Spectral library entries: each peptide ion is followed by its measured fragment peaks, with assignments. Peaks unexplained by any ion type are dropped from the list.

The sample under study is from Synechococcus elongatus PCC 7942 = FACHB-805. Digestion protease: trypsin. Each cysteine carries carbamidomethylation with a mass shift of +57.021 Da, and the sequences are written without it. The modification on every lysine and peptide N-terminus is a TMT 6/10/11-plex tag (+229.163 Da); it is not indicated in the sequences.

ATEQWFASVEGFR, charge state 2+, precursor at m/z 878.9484
120.081|34 = imm(F)
158.093|12 = y1-NH3
159.092|29 = imm(W)
175.119|37 = y1
230.170|100 = cleaved tag
273.212|10 = a1
301.207|14 = b1
379.209|14 = y3
531.298|9 = b3
659.357|14 = b4
845.436|8 = b5
Probability: 99%

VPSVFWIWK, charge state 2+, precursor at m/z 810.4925
120.081|16 = imm(F)
159.092|10 = imm(W)
230.171|100 = cleaved tag
266.150|6 = internal-PSV-H2O
284.161|7 = internal-PSV
301.244|34 = a1
329.239|35 = b1
376.276|25 = y1
431.229|5 = internal-PSVF
513.324|4 = b3
562.356|21 = y2
584.397|4 = a4
612.392|3 = b4
617.308|4 = internal-PSVFW
675.439|10 = y3
759.461|8 = b5
861.519|5 = y4
1008.589|4 = y5
1291.742|7 = y8
1292.745|9 = y8 M+1
Probability: 99%

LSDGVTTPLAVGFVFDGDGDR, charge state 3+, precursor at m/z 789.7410
120.081|74 = imm(F)
158.093|33 = y1-NH3
175.119|100 = y1
183.149|68 = internal-PL-CO
211.144|58 = internal-PL
228.135|21 = internal-AVG
230.171|82 = cleaved tag
282.182|50 = internal-PLA
290.146|19 = y2
343.255|19 = b1
347.168|99 = y3
519.216|97 = y5
545.313|36 = b3
602.335|77 = b4
673.408|32 = a5
701.403|70 = b5
781.311|47 = y7
784.441|36 = b6-H2O
802.452|41 = b6
880.381|25 = y8
885.489|67 = b7-H2O
903.499|69 = b7
1027.449|25 = y9
1084.470|71 = y10
1183.538|27 = y11
1254.577|19 = y12
Probability: 99%

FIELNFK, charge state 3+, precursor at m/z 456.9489
120.081|54 = imm(F)
230.170|95 = cleaved tag
349.244|20 = a1
376.276|84 = y1
377.239|78 = b1
462.328|17 = a2
490.323|63 = b2
523.345|48 = y2
591.371|18 = a3
619.366|100 = b3
637.387|14 = y3
704.453|5 = a4
732.449|14 = b4
846.493|7 = b5
Probability: 99%

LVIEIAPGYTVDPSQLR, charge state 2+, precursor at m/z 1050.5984
136.076|8 = imm(Y)
155.082|3 = internal-PG
158.093|4 = y1-NH3
175.119|20 = y1
226.119|3 = internal-APG
230.170|47 = cleaved tag
313.150|4 = internal-PSQ
315.259|9 = a1
343.255|24 = b1
414.328|5 = a2
442.323|26 = b2
555.407|13 = b3
582.336|4 = y5-H2O
583.320|6 = y5-NH3
600.347|100 = y5
633.289|4 = internal-PGYTVD
656.456|4 = a4
684.450|37 = b4
797.534|15 = b5
868.571|16 = b6
1232.628|14 = y11
1303.667|7 = y12
1416.743|4 = y13
1500.853|3 = b12
1545.792|5 = y14
1658.877|6 = y15
1757.947|4 = y16
Probability: 99%